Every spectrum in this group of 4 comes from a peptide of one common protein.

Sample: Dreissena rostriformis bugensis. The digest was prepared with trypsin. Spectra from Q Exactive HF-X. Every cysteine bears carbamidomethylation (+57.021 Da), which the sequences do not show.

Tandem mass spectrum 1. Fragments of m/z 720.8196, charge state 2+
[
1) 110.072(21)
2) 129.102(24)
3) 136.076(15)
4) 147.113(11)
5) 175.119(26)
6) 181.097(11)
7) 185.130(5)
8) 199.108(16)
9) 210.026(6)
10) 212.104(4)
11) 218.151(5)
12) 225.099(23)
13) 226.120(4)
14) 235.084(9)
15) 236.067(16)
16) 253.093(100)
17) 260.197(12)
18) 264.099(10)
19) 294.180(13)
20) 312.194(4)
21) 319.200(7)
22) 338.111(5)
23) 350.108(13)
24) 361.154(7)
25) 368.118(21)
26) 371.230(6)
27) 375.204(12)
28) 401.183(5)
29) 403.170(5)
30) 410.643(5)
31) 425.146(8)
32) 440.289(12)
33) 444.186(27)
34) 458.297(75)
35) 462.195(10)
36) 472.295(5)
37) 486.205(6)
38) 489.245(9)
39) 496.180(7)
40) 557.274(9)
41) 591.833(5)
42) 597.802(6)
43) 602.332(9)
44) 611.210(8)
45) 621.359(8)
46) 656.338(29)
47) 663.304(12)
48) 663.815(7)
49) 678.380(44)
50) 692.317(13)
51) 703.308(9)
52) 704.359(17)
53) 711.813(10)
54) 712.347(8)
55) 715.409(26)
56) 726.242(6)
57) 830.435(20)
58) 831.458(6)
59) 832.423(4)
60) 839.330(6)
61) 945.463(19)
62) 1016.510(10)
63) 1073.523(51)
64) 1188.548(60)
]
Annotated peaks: 110.072 -> Imm-H; 175.119 -> y1; 225.099 -> a2; 235.084 -> b2-H2O; 253.093 -> b2; 350.108 -> b3-H2O; 368.118 -> b3; 375.204 -> y3; 425.146 -> b4; 489.245 -> y4; 496.180 -> b5; 602.332 -> y5; 611.210 -> b6; 663.304 -> y12 2+; 711.813 -> precursor-H2O 2+; 715.409 -> y6; 726.242 -> b7; 830.435 -> y7; 839.330 -> b8; 945.463 -> y8; 1016.510 -> y9; 1073.523 -> y10; 1188.548 -> y11
Sequence: DHDGADDLLNAER, confident, 99%

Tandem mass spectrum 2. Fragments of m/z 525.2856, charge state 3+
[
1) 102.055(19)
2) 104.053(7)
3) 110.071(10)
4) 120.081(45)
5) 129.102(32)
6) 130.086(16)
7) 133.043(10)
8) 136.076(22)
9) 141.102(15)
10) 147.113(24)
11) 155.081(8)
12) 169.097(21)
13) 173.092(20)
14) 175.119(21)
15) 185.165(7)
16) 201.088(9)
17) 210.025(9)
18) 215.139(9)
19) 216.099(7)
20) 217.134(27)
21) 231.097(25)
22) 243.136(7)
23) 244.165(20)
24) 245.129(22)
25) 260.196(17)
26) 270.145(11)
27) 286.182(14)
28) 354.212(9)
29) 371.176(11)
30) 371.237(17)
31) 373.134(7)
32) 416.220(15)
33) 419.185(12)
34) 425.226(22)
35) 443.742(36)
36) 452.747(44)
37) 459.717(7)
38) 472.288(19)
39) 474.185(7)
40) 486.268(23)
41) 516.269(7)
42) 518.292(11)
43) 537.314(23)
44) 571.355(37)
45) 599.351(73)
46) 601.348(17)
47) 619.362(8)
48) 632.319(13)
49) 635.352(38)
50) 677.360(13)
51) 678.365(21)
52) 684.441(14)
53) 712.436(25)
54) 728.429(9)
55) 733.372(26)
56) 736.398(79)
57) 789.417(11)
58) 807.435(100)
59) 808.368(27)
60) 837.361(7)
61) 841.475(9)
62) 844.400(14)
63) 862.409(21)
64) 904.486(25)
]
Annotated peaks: 102.055 -> Imm-E; 129.102 -> y1-H2O; 130.086 -> y1-NH3; 147.113 -> y1; 260.196 -> y2; 371.237 -> a3; 373.134 -> int NEE; 474.185 -> int ETNE; 486.268 -> b4; 571.355 -> a5; 599.351 -> b5; 632.319 -> y5; 684.441 -> a6; 712.436 -> b6; 733.372 -> y6; 841.475 -> b7; 844.400 -> y7-H2O; 862.409 -> y7
Sequence: LRESLLETNEEIK, confident, 99%

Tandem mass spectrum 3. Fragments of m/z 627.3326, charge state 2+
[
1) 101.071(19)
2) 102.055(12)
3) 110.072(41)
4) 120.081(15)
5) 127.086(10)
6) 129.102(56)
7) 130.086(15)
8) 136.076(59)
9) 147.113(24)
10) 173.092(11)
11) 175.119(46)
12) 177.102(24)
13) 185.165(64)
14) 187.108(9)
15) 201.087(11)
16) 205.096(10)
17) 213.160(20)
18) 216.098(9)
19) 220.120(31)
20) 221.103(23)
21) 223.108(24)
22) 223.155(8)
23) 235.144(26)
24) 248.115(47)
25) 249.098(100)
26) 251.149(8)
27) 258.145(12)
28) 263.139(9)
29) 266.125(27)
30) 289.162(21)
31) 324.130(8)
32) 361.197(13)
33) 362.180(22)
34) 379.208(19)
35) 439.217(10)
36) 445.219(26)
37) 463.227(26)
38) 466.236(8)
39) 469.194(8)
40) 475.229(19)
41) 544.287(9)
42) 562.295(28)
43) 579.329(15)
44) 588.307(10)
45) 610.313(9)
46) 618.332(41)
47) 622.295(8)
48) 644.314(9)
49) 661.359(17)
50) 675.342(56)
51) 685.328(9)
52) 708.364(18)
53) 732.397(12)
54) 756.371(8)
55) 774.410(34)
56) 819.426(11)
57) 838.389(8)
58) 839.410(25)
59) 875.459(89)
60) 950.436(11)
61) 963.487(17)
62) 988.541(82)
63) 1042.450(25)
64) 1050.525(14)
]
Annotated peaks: 101.071 -> a1; 102.055 -> Imm-E; 110.072 -> Imm-H; 175.119 -> y1; 187.108 -> int VS; 223.155 -> int HL-CO; 248.115 -> b2-H2O; 249.098 -> b2-NH3; 251.149 -> int HL; 258.145 -> int SLG; 266.125 -> b2; 289.162 -> y2; 361.197 -> b3-H2O; 362.180 -> b3-NH3; 379.208 -> b3; 463.227 -> b4-NH3; 475.229 -> y4; 562.295 -> b5-NH3; 579.329 -> b5; 588.307 -> y5; 618.332 -> precursor-H2O 2+; 675.342 -> y6; 774.410 -> y7; 819.426 -> b8-NH3; 875.459 -> y8; 988.541 -> y9
Sequence: QHLTVSLGENR, confident, 99%

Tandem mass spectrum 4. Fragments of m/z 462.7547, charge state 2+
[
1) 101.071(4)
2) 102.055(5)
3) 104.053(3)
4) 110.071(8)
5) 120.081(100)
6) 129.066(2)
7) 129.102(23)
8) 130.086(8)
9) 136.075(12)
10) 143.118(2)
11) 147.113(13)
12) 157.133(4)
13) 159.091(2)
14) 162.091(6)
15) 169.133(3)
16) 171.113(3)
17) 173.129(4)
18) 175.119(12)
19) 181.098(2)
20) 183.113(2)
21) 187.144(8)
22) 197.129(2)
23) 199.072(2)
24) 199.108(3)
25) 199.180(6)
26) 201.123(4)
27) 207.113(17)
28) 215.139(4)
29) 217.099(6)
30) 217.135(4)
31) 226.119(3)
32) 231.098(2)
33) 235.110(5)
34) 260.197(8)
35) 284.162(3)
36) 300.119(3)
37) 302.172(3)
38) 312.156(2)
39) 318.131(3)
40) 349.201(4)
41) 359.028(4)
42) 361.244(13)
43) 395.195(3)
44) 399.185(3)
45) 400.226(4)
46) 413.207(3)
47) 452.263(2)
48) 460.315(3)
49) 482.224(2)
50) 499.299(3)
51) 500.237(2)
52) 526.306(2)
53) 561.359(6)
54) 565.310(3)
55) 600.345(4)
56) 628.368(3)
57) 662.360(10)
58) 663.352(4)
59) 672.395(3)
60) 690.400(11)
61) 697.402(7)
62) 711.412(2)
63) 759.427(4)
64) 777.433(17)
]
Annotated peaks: 102.055 -> Imm-E; 120.081 -> Imm-F; 129.102 -> y1-H2O; 130.086 -> y1-NH3; 147.113 -> y1; 173.129 -> int TV-CO; 183.113 -> int TV-H2O; 187.144 -> int TL-CO; 197.129 -> int TL-H2O; 201.123 -> int TV; 207.113 -> a2; 215.139 -> int TL; 217.099 -> b2-H2O; 231.098 -> int ET; 235.110 -> b2; 260.197 -> y2; 284.162 -> int TVT-H2O; 300.119 -> int SET-H2O; 302.172 -> int TVT; 318.131 -> int SET; 361.244 -> y3; 460.315 -> y4; 561.359 -> y5; 672.395 -> y6-H2O; 690.400 -> y6; 759.427 -> y7-H2O; 777.433 -> y7
Sequence: FSETVTLK, confident, 99%

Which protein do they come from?
Uncharacterized protein (DPMN_145837, A0A9D4F7H9, Dreissena polymorpha).

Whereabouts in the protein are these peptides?
LRESLLETNEEIK (75-87), DHDGADDLLNAER (126-138), FSETVTLK (276-283), QHLTVSLGENR (284-294).

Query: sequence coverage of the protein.
The sequence coverage is 45 of 414 residues, equal to 11%.